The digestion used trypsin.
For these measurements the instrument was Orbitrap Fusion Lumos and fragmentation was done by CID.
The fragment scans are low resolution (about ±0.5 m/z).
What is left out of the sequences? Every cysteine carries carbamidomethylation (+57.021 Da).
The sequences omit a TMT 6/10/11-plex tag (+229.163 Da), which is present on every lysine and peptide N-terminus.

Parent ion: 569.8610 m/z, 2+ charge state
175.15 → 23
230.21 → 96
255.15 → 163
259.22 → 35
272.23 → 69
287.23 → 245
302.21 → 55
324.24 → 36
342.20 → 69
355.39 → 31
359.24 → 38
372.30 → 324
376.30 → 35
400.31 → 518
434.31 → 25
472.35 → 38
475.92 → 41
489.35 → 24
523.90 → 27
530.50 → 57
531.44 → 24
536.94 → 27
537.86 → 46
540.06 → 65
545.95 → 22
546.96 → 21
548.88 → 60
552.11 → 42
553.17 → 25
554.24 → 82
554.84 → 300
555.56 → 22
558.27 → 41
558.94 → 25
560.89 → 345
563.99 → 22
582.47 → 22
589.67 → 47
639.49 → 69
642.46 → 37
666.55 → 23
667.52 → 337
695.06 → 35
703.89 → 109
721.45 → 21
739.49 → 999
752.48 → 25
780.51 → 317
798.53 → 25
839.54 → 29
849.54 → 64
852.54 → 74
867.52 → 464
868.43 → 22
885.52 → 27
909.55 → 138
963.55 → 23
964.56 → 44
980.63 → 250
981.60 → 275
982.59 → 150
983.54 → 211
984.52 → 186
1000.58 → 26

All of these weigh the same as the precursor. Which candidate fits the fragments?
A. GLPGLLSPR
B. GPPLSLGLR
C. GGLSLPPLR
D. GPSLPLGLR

It's A: GLPGLLSPR. Count the b and y ions that match: 14 for A, 4 for B, 5 for C and 5 for D.

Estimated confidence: 99%
Assignments:
m/z 175.15: y1
m/z 272.23: y2
m/z 359.24: y3
m/z 472.35: y4
m/z 642.46: y6
m/z 739.49: y7
m/z 852.54: y8
m/z 287.23: b1
m/z 400.31: b2
m/z 554.24: b4
m/z 667.52: b5
m/z 780.51: b6
m/z 867.52: b7
m/z 964.56: b8
m/z 255.15: y2-NH3
m/z 342.20: y3-NH3
m/z 721.45: y7-H2O
m/z 849.54: b7-H2O
m/z 259.22: a1
m/z 372.30: a2
m/z 639.49: a5
m/z 839.54: a7
m/z 560.89: prec-H2O^2
m/z 868.43: b7 isotope